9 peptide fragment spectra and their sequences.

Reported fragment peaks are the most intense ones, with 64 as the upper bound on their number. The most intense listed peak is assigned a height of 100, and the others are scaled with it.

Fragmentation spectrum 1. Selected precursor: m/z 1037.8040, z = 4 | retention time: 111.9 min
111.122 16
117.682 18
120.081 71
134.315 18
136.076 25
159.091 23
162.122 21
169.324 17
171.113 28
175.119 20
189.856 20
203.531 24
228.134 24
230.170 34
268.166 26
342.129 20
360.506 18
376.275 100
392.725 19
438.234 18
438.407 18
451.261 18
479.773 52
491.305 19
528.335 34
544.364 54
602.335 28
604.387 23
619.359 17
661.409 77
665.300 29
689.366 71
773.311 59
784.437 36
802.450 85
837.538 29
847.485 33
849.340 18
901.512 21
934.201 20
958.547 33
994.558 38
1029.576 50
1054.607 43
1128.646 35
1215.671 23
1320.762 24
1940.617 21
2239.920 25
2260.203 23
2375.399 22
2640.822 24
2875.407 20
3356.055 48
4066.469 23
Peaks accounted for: y1 +K[TMT6plex] at 376.275, y2 +D at 491.305, y3 +L at 604.387, y4 +G at 661.409, y5 +W at 847.485, y6 +F at 994.558, y9 +VQV at 1320.762, b4 at 602.335, b5 +S at 689.366, b6 +I at 802.450, b7 +V at 901.512, b8 +G at 958.547, b9 +A at 1029.576, b10 +V at 1128.646, b11 +S at 1215.671, b6-H2O at 784.437, internal AV at 171.113, internal VQ at 228.134, imm(F) at 120.081, imm(W) at 159.091, intact tag at 230.170
Interpretation: [TMT6plex]-EGSVSIVGAVSPPGGDFSDPVTSATLGIVQVFWGLDK[TMT6plex] as its M+1 isotope [90%]
Explained intensity: 50%; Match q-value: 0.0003

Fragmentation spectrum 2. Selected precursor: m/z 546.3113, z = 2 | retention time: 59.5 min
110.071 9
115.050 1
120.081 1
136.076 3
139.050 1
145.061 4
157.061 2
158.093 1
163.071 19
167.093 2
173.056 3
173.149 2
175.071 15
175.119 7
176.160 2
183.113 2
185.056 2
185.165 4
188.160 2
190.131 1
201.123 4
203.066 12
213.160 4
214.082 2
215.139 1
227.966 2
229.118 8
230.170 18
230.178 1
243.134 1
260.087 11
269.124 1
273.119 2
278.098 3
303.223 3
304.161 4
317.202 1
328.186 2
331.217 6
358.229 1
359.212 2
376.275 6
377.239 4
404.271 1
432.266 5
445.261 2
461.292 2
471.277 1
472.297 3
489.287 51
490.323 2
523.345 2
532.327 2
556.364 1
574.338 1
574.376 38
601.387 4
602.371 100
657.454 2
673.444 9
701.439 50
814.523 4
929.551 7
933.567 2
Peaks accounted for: y2 +SG at 163.071, y3 +D at 278.098, b1 +[TMT6plex]-T at 331.217, b2 +T at 432.266, b3 +G at 489.287, b4 +I at 602.371, b5 +V at 701.439, b6 +L at 814.523, b7 +D at 929.551, y2-H2O at 145.061, y3-H2O at 260.087, b3-H2O at 471.277, a1 at 303.223, a2 at 404.271, a3 at 461.292, a4 at 574.376, a5 at 673.444, internal DS-CO at 175.071, internal DS-H2O at 185.056, internal IV-CO at 185.165, internal LD-CO at 201.123, internal DS at 203.066, internal IV at 213.160, internal LD at 229.118, internal VLD at 328.186, intact tag at 230.170
Interpretation: [TMT6plex]-TTGIVLDSG [99%]
Mass error: +0.7 ppm; Explained intensity: 81%; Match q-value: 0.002

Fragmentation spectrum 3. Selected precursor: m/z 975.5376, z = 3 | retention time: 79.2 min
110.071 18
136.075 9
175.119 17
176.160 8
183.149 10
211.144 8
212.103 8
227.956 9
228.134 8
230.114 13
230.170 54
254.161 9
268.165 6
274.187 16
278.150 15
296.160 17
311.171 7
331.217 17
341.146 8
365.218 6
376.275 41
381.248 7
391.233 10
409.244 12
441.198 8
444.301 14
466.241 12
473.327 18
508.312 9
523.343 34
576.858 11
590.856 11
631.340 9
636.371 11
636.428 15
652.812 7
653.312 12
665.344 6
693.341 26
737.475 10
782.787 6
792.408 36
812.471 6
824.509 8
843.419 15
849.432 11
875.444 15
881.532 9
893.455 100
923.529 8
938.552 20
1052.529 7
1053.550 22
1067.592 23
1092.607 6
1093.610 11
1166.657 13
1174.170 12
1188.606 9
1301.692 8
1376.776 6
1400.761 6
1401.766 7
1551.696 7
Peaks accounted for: y1 +K[TMT6plex] at 376.275, y2 +F at 523.343, y3 +L at 636.428, y4 +T at 737.475, y5 +S at 824.509, y6 +G at 881.532, y7 +G at 938.552, y8 +E at 1067.592, y9 +V at 1166.657, b4 at 693.341, b5 +V at 792.408, b6 +T at 893.455, b9 +PPT at 1188.606, b10 +L at 1301.692, b11 +V at 1400.761, b6-H2O at 875.444, a4 at 665.344, internal QT-H2O at 212.103, internal VQ at 228.134, internal QT at 230.114, internal TPP-H2O at 278.150, internal TPP at 296.160, internal PPTL at 409.244, internal PPTLV at 508.312, internal PPTLVQ at 636.371, imm(Y) at 136.075, intact tag at 230.170, b11 isotope at 1401.766
Interpretation: [TMT6plex]-GYNEVTPPTLVQTQVEGGSTLFK[TMT6plex] as its M+1 isotope [98%]
Explained intensity: 59%; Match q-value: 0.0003; Taxon: Drosophila melanogaster

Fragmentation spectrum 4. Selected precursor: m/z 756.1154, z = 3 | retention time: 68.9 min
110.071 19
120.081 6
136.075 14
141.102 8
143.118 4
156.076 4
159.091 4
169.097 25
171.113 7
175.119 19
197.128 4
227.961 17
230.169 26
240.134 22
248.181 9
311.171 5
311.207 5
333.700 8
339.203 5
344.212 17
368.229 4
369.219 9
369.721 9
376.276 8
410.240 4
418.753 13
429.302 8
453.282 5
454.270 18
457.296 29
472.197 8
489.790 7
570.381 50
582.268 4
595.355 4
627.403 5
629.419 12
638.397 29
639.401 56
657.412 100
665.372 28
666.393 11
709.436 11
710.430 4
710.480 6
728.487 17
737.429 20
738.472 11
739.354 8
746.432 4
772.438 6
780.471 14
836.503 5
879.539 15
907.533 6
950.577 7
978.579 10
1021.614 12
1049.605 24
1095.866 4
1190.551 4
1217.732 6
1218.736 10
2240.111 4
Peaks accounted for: y1 +R at 175.119, y6 at 638.397, y7 +A at 709.436, y8 +A at 780.471, y9 +V at 879.539, y13 at 1217.732, b5 at 595.355, b6 +A at 666.393, b6++ at 333.700, b7 +A at 737.429, b7++ at 369.219, b8 +V at 836.503, b8++ at 418.753, b9 +A at 907.533, b9++ at 454.270, b10 +A at 978.579, b10++ at 489.790, b11 +A at 1049.605, y4-NH3 at 453.282, b4-NH3++ at 240.134, b8-NH3++ at 410.240, a10 at 950.577, a11 at 1021.614, internal AAAP at 311.171, internal PAAV at 339.203
Interpretation: REPLVAAVAAAPAAVVAAPAPVVR [98%]
Mass error: -3.4 ppm; Explained intensity: 34%; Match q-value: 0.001; Taxon: Drosophila melanogaster

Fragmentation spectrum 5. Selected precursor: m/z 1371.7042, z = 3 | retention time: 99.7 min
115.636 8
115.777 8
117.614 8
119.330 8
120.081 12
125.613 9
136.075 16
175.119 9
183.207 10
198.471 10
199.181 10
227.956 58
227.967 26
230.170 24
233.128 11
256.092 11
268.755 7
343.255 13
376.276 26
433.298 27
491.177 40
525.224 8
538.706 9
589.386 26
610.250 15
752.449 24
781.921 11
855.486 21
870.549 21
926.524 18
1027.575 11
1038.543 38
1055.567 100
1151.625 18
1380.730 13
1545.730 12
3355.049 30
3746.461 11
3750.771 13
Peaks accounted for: y1 +K[TMT6plex] at 376.276, y2 +G at 433.298, y4 +GV at 589.386, y5 +Y at 752.449, y8 +GND at 1038.543, y9 +L at 1151.625, y12 +SAA at 1380.730, b7 at 855.486, b8 +A at 926.524, b9 +E at 1055.567, b13 at 1545.730, a9 at 1027.575, internal PYDD at 491.177, imm(F) at 120.081, imm(Y) at 136.075, intact tag at 230.170
Interpretation: [TMT6plex]-GLLGNGNAEPYDDFLLIDGTLAENSAALGNDYGVGK[TMT6plex] as its M+1 isotope [85%]
Explained intensity: 57%; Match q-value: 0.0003; Taxon: Drosophila melanogaster

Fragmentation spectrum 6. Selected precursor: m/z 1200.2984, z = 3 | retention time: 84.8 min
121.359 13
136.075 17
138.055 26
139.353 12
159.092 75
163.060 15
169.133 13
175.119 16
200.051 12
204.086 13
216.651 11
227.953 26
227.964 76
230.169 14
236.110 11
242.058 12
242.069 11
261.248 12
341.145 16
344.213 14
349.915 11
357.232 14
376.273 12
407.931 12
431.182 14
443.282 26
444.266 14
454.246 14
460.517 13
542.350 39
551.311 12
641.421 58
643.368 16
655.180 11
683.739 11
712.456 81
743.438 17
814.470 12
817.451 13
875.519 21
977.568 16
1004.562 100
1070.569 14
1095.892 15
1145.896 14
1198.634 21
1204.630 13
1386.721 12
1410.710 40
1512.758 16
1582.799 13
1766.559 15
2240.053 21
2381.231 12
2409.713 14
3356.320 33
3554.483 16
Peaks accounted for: y1 +R at 175.119, y5 at 643.368, y9 at 1070.569, y10 +Q at 1198.634, y12 +PD at 1410.710, y14 +AT at 1582.799, b1 +[TMT6plex]-N at 344.213, b2 +V at 443.282, b3 +V at 542.350, b4 +V at 641.421, b5 +A at 712.456, b6 +Y at 875.519, b7 +E at 1004.562, b21-H2O at 2381.231, internal PDQ at 341.145, internal PVWA at 454.246, imm(Y) at 136.075, imm(W) at 159.092, intact tag at 230.169
Interpretation: [TMT6plex]-NVVVAYEPVWAIGTGQTATPDQAQEVHAFLR as its M+2 isotope [90%]
Explained intensity: 50%; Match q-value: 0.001; Taxon: Drosophila melanogaster

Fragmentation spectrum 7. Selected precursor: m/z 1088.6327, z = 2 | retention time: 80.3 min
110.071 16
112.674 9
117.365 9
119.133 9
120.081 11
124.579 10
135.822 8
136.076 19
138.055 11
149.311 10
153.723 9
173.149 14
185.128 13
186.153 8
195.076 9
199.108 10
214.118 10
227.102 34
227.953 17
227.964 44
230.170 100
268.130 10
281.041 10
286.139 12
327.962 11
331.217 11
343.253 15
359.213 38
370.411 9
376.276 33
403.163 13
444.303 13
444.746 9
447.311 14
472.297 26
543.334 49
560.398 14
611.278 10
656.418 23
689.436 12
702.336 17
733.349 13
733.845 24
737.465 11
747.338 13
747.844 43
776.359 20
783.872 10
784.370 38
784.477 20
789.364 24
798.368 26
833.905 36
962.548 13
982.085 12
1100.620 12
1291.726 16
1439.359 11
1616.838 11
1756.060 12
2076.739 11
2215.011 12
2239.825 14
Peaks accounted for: y1 +K[TMT6plex] at 376.276, y2 +A at 447.311, y3 +L at 560.398, y4 +E at 689.436, y6 +C[Carbamidomethyl]I at 962.548, b1 +[TMT6plex]-E at 359.213, b2 +L at 472.297, b3 +A at 543.334, b4 +L at 656.418, b5 +Q at 784.477, b8 +TSQ at 1100.620, a1 at 331.217, a2 at 444.303, internal C[Carbamidomethyl]IE at 403.163, intact tag at 230.170
Interpretation: [TMT6plex]-ELALQTSQIC[Carbamidomethyl]IELAK[TMT6plex] as its M+1 isotope [98%]
Explained intensity: 35%; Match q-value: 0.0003; Taxon: Drosophila melanogaster

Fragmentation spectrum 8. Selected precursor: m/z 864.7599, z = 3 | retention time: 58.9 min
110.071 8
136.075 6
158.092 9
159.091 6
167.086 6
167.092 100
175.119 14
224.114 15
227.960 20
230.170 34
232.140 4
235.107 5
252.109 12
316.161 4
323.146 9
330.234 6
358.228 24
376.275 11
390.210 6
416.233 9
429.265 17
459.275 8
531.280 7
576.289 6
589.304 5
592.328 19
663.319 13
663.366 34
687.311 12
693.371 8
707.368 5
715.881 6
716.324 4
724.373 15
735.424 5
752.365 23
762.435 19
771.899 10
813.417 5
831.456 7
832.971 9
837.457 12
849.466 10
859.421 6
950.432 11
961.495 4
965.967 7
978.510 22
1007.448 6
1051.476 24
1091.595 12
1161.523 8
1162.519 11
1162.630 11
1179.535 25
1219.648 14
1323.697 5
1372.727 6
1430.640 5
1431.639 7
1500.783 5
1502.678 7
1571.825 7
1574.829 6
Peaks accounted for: y1 +R at 175.119, y2 +G at 232.140, y4 +GT at 390.210, y5 +W at 576.289, y6 +S at 663.319, y9 +SAE at 950.432, y10 +T at 1051.476, y11 +Q at 1179.535, y12++ +H[Carbamidomethyl] at 687.311, y13 +G at 1430.640, b1 +[TMT6plex]-Q at 358.228, b2 +A at 429.265, b3 +Y at 592.328, b4 +A at 663.366, b5 +V at 762.435, b6 +S at 849.466, b7 +E at 978.510, b8 +L at 1091.595, b9 +A at 1162.630, b10 +G at 1219.648, b11++ +H[Carbamidomethyl] at 707.368, y1-NH3 at 158.092, y3-NH3 at 316.161, y11-H2O at 1161.523, y11-NH3 at 1162.519, b6-H2O at 831.456, b13-NH3++ at 813.417, a1 at 330.234, internal GH[Carbamidomethyl]-CO at 224.114, internal AY at 235.107, internal GH[Carbamidomethyl] at 252.109, internal H[Carbamidomethyl]Q at 323.146, imm(H) at 110.071, imm(Y) at 136.075, imm(W) at 159.091, intact tag at 230.170, y13 isotope at 1431.639
Interpretation: [TMT6plex]-QAYAVSELAGH[Carbamidomethyl]QTSAESWGTGR [90%]
Mass error: +0.4 ppm; Explained intensity: 59%; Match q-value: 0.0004

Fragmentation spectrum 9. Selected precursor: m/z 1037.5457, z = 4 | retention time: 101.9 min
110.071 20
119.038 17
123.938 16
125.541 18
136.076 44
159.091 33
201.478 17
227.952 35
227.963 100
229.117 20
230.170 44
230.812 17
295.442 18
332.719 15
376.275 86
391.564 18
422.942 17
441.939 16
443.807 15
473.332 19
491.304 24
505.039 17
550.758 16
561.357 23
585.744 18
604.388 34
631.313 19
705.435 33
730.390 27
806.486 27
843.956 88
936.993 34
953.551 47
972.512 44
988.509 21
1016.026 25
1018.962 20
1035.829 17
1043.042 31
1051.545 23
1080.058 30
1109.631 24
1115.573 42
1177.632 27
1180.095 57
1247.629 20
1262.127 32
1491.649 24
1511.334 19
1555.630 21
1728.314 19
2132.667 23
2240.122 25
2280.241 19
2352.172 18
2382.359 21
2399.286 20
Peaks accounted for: y1 +K[TMT6plex] at 376.275, y2 +D at 491.304, y3 +I at 604.388, y4 +T at 705.435, y5 +T at 806.486, y6 +F at 953.551, y8 +GV at 1109.631, b8 at 1177.632, b11++ +PAN at 730.390, b13++ +IN at 843.956, b14++ +W at 936.993, b15++ +A at 972.512, b16++ +S at 1016.026, b17++ +A at 1051.545, b18++ +G at 1080.058, b19++ +A at 1115.573, b20++ +E at 1180.095, b17-NH3++ at 1043.042, internal VE at 229.117, imm(Y) at 136.076, imm(W) at 159.091, intact tag at 230.170
Interpretation: [TMT6plex]-ITVFSERDPANINWASAGAEYVVESTGVFTTIDK[TMT6plex] as its M+1 isotope [99%]
Explained intensity: 52%; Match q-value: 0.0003; Taxon: Drosophila melanogaster

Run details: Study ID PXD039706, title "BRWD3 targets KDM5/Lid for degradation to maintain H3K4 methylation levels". Species sampled: Drosophila melanogaster. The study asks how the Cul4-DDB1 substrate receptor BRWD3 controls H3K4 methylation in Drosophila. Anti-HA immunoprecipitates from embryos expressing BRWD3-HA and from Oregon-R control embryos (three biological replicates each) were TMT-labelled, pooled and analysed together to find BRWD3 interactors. Conditions of this sample: material: embryos; time: 18-24 h after egg laying; extract: anti-HA immunoprecipitation; mixed conditions: BRWD3-HA IP and Oregon-R control IP, 3 replicates each. Proteolytic enzyme: trypsin. Fragmentation was carried out by HCD, with Orbitrap Fusion as the instrument.